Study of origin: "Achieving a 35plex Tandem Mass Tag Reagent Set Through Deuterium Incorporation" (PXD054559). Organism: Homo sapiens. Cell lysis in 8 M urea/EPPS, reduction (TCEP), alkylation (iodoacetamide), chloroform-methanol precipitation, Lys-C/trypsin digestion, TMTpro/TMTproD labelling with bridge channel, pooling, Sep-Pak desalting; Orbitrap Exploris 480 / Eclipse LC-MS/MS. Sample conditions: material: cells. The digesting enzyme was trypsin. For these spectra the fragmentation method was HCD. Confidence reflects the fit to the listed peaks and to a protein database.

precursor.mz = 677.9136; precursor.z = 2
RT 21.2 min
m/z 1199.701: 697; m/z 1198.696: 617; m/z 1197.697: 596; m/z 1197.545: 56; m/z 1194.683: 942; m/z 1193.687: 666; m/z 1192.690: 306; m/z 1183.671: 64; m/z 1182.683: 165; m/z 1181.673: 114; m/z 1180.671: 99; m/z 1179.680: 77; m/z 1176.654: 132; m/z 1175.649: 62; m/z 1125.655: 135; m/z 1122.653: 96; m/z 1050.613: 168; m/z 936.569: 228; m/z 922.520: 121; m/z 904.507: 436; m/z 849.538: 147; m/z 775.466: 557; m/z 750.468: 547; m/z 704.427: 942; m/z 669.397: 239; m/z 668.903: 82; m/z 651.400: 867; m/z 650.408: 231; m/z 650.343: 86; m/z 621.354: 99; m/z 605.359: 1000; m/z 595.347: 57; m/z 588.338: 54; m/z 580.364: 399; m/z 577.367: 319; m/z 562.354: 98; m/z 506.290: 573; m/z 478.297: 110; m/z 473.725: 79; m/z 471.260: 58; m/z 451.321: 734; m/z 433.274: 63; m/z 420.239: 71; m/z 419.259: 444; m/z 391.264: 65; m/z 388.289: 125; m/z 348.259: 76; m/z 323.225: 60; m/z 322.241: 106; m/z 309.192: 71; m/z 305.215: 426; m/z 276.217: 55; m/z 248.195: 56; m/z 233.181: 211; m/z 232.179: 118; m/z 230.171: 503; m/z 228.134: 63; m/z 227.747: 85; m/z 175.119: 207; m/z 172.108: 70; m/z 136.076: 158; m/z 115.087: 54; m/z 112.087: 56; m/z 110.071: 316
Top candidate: (tmtpro)-NSVVAEK(tmtpro), 0.99
Chemical formula: C47[13C]14H105N11[15N]4O18 | Monoisotopic mass: 1353.8113 Da | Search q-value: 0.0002
Ion assignments: 451.32: y1, 580.36: y2, 651.40: y3, 750.47: y4, 849.54: y5, 936.57: y6, 419.26: b1, 506.29: b2, 605.36: b3, 704.43: b4, 775.47: b5, 904.51: b6, 562.35: y2-H2O, 588.34: b3-NH3, 391.26: a1, 478.30: a2, 577.37: a3, 668.90: p-H2O 2+, 669.40: p-NH3 2+, 305.22: whole tag